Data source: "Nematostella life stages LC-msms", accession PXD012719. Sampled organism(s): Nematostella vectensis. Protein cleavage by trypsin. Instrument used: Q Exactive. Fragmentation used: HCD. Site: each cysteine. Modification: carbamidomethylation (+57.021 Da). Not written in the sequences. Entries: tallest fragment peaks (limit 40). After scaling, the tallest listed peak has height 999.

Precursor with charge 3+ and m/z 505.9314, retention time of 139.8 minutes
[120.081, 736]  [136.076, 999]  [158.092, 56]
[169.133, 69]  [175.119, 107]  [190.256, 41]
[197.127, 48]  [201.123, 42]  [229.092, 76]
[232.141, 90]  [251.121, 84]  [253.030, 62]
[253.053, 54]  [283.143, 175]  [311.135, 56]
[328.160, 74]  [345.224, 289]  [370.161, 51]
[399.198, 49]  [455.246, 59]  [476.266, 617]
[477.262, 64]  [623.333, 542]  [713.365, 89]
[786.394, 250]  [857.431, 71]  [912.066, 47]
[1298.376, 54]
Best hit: NNVAFLAYFMLGR
Match probability: 0.99
Lower-ranked matches: none
Molecular formula: C71H106N18O17S | Monoisotopic mass: 1514.7704 Da | Share of listed intensity explained: 83% | Bonds covered: 10 of 12 | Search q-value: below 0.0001 | Protein match: Coatomer subunit beta' (NEMVEDRAFT_v1g239070, A7RL77) | Residues: 724-736 | Neutral mass: 1514.772 Da
Peak annotations: y1 (175.119) | y2 (232.141) | y3 (345.224) | y4 (476.266) | y5 (623.333) | y6 (786.394) | y7 (857.431) | b2 (229.092) | b3 (328.160) | b4 (399.198) | y1-NH3 (158.092) | b3-NH3 (311.135) | b7-NH3 (713.365) | imm. F (120.081) | imm. Y (136.076)